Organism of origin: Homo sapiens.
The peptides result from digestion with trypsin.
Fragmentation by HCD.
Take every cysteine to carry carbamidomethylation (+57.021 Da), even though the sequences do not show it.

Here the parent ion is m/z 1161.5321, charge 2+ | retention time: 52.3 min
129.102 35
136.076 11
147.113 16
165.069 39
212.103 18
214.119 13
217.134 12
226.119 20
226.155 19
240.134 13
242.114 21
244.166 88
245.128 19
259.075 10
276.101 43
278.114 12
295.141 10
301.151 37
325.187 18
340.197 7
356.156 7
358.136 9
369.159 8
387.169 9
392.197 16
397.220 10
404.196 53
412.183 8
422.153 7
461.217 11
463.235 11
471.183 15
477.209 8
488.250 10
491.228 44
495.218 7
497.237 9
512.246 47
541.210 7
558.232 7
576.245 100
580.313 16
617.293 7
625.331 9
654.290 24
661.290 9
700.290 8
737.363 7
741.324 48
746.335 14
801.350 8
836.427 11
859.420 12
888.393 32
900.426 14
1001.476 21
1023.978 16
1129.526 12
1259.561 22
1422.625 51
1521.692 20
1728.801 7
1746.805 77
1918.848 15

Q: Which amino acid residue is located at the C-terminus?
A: K (lysine).

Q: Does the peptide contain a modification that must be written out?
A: Yes, the peptide is modified: oxidation on M1.

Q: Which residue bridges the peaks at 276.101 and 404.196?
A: Gap: 128.095 | Match: lysine (K) | Residue mass: 128.095

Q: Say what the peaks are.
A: y1-H2O at 129.102, imm. Y at 136.076, y1 at 147.113, b2-CH4SO at 212.103, internal PQ at 226.119, y2-H2O at 226.155, y2 at 244.166, b2-NH3 at 259.075, b2 at 276.101, internal KGD at 301.151, internal PQV at 325.187, b3-CH4SO at 340.197, b3-NH3 at 387.169, b4-CH4SO at 397.220, b3 at 404.196, internal YEE at 422.153, b4 at 461.217, internal PQVY at 488.250, y4 at 491.228, b5-CH4SO at 512.246, b5-H2O at 558.232, b5 at 576.245, internal PQVYE at 617.293, y5 at 654.290, b11(2+) at 661.290, b7-CH4SO at 737.363, y6 at 741.324, internal PQVYEE at 746.335, b7 at 801.350, b8-CH4SO at 836.427, y7 at 888.393, b8 at 900.426, y8 at 1001.476, y17(2+) at 1023.978, precursor-CH4SO(2+) at 1129.526, y10 at 1259.561, y11 at 1422.625, y12 at 1521.692, y14-H2O at 1728.801, y14 at 1746.805, b16 at 1918.848

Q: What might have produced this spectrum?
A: M[+15.9949]QKGDPQVYEELFSYSCPK - high, 99%

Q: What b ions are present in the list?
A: b2, b3, b4, b5, b7, b8, b11 and b16.

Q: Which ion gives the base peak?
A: The peak at m/z 576.245 is b5: the first 5 residues (MQKGD), charge 1+.

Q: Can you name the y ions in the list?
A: y1, y2, y4, y5, y6, y7, y8, y10, y11, y12, y14 and y17.